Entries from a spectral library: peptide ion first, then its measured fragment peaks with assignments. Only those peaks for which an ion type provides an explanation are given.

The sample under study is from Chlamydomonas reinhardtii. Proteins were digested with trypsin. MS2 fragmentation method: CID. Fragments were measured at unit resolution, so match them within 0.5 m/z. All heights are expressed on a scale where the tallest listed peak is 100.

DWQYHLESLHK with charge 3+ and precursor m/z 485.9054
[274.1,20] <a2>
[284.1,17] <y2 or b2-H2O>
[302.1,17] <b2>
[412.2,5] <b3-H2O>
[430.1,5] <b3>
[432.4,12] <y7(2+)>
[447.7,14] <y10(3+)>
[467.2,9] <y4-NH3>
[513.7,33] <y8(2+)>
[569.0,66] <y9-H2O(2+)>
[577.9,100] <y9(2+)>
[655.5,6] <b10(2+)>
[671.0,4] <y10(2+)>
Match probability: 99%